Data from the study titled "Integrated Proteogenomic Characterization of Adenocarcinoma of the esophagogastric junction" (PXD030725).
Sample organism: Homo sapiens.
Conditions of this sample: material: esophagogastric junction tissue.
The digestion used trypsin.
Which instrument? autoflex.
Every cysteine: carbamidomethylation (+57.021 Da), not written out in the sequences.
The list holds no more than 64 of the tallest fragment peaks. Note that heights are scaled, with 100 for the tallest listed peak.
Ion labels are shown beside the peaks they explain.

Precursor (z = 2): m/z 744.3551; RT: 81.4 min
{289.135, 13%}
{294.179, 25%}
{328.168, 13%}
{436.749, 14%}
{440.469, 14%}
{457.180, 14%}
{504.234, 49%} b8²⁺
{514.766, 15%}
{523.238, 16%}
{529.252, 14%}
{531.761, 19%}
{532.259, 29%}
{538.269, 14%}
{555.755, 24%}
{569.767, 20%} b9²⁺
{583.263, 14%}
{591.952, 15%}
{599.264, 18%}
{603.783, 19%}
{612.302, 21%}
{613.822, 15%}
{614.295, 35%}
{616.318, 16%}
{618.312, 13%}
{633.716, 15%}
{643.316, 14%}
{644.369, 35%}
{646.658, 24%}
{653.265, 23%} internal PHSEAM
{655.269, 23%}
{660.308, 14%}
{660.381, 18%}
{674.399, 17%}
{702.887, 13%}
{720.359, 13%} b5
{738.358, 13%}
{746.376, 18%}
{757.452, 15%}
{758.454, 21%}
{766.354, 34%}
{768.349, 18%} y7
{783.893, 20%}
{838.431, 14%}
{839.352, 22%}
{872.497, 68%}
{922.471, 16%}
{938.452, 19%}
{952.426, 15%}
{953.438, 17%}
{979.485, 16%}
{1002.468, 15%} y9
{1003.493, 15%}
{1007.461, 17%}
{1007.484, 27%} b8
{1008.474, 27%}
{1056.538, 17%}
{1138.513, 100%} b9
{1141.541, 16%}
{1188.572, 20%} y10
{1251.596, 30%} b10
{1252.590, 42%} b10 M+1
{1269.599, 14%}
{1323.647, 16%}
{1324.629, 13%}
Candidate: LWWPHSEAMIAF 98%
Mods: none
Precursor error: -7.5 ppm
Backbone bonds with an ion: 6 of 11
From protein: N-acylglucosamine 2-epimerase (RENBP, P51606)
Residues: 322-333
Neutral mass: 1486.696 Da
Termini: one end was not made by the enzyme
Residues the ladder does not order: L1-W2, P4-H5, S6-A8, A11-F12